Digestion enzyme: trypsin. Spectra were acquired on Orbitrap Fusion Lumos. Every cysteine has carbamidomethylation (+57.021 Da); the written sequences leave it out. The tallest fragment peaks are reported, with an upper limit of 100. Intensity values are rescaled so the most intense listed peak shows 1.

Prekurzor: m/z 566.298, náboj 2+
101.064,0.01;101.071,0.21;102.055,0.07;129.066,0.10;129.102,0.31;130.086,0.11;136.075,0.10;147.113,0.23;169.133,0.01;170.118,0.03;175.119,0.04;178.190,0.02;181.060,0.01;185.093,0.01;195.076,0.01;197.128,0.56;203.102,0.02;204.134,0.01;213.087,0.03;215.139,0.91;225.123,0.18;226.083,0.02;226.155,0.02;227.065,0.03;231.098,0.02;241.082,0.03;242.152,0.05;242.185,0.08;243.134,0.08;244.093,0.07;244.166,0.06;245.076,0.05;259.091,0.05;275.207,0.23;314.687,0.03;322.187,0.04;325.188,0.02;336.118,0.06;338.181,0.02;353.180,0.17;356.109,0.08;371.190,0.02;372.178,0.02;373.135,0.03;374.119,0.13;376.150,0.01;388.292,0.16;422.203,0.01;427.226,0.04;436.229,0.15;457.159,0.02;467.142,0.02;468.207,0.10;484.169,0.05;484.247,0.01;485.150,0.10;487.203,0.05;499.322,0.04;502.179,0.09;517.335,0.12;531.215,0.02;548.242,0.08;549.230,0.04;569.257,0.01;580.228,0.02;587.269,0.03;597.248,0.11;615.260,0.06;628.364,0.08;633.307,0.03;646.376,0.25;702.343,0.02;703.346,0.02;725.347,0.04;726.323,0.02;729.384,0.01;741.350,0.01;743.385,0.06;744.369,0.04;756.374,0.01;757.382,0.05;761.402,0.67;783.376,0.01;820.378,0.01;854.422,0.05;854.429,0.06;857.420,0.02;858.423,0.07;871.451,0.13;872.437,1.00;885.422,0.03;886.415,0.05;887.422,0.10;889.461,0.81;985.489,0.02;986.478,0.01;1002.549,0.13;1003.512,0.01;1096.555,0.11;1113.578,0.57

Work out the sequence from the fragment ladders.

The neutral mass calculated from the precursor m/z 566.298 and charge 2+ is 1130.581 Da.

y series from the C-terminal end, starting value H2O + H+ (19.018):
y1 147.113: +128.095 = K
y2 275.207: +128.094 = K
y3 388.292: +113.085 = L/I
y4 517.335: +129.043 = E
y5 646.376: +129.041 = E
y6 761.402: +115.026 = D
y7 889.461: +128.059 = Q
y8 1002.549: +113.088 = L/I
Whole peptide (MH+) minus the last y ion: 129.04 = E

b series, read from the N-terminus, beginning at a proton (1.007):
b2 243.134: +242.127 = maybe E + L/I, or K + N; order not shown
b3 371.190: +128.056 = Q
b5 615.260: +244.070 = maybe D + E, or M(+15.99) + P; order not shown
b(n) 985.489: +370.229 = a gap of unknown composition
From the end of the b ladder to the whole peptide (MH+, less water): 128.09 = K

The peptide comes out as EIQDEELKK, calculated mass 1130.582 Da. The mass differences alone cannot distinguish L from I.

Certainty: confident
Identified fragments:
872.437: y7-NH3
215.139: a2
889.461: y7
761.402: y6
129.102: y1-H2O
646.376: y5
147.113: y1
275.207: y2
101.071: immonium Q
225.123: b2-H2O
353.180: b3-H2O
388.292: y3
436.229: y7-H2O^2+
374.119: DEE internal
871.451: y7-H2O
1002.549: y8
517.335: y4
130.086: y1-NH3
597.248: b5-H2O
468.207: b4-H2O
502.179: QDEE internal
243.134: b2
628.364: y5-H2O
356.109: DEE-H2O internal
242.185: LK internal
244.093: QD internal
102.055: a1
615.260: b5
743.385: y6-H2O
487.203: DEEL internal
259.091: EE internal
242.152: IQ internal
245.076: DE internal
499.322: y4-H2O
373.135: QDE internal
314.687: y5-H2O^2+
241.082: EE-H2O internal
227.065: DE-H2O internal
587.269: a5
231.098: EE-CO internal
985.489: b8
372.178: EEL internal
371.190: b3